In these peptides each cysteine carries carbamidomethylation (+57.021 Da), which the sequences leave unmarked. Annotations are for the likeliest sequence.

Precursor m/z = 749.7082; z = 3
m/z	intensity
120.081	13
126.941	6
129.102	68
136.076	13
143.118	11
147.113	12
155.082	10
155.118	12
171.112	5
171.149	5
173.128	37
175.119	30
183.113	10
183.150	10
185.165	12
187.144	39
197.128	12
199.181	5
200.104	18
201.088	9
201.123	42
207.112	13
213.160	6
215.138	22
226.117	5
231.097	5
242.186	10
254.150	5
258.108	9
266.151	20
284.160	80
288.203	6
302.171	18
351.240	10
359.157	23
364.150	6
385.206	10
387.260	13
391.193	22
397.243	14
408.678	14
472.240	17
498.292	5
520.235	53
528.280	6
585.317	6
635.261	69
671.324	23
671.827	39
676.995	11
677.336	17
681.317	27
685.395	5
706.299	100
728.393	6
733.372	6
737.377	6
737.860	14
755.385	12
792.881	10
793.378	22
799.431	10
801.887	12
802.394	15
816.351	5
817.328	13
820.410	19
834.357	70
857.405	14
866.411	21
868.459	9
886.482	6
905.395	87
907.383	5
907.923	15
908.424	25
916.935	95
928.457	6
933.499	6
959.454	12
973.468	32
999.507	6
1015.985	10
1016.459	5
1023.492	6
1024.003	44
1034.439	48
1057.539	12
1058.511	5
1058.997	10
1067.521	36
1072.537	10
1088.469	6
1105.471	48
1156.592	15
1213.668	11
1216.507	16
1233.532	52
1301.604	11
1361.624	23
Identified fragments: 173.128: a2; 175.119: y1; 183.113: b2-18; 187.144: internal TI-28; 197.128: internal TI-18; 200.104: internal QA; 201.088: internal AE; 201.123: b2; 215.138: internal TI; 231.097: internal TE; 242.186: internal LK; 258.108: internal EQ; 284.160: b3-18; 302.171: b3; 359.157: internal TEQ; 391.193: y3; 397.243: b4-18; 408.678: y7-18(2+); 472.240: internal ITEQ; 498.292: b5-18; 520.235: y4; 635.261: y5; 681.317: y12(2+); 706.299: y6; 737.860: y13(2+); 755.385: b7-18; 792.881: y14-18(2+); 793.378: y14-17(2+); 801.887: y14(2+); 802.394: y14(2+) M+1; 816.351: y7-18; 817.328: y7-17; 834.357: y7; 857.405: y15-18(2+); 866.411: y15(2+); 886.482: b8; 905.395: y8; 907.923: y16-18(2+); 908.424: y16-17(2+); 916.935: y16(2+); 973.468: y17(2+); 1024.003: y18(2+); 1034.439: y9; 1058.511: y19-18(2+); 1058.997: y19-17(2+); 1067.521: y19(2+); 1105.471: y10; 1213.668: b11; 1216.507: y11-17; 1233.532: y11; 1361.624: y12
Likeliest peptide: LSTITEQLKQAEAQADESER
ID confidence: 0.99
PTMs: none
Elemental formula: C92H155N27O38
Mass error: +0.1 ppm
Bond coverage: 18 of 19
Residues the ladder does not order: S18-E19

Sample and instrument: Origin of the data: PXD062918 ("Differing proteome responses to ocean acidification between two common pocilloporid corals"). The biological source of the sample is Stylophora pistillata. Conditions of this sample: material: whole body tissue; treatment: seawater pCO2 ~940 ppm; time: 62 days; medium: seawater at 28 C; method: Q Exactive HF, label-free. Protease for the digest: trypsin. Fragmentation | HCD.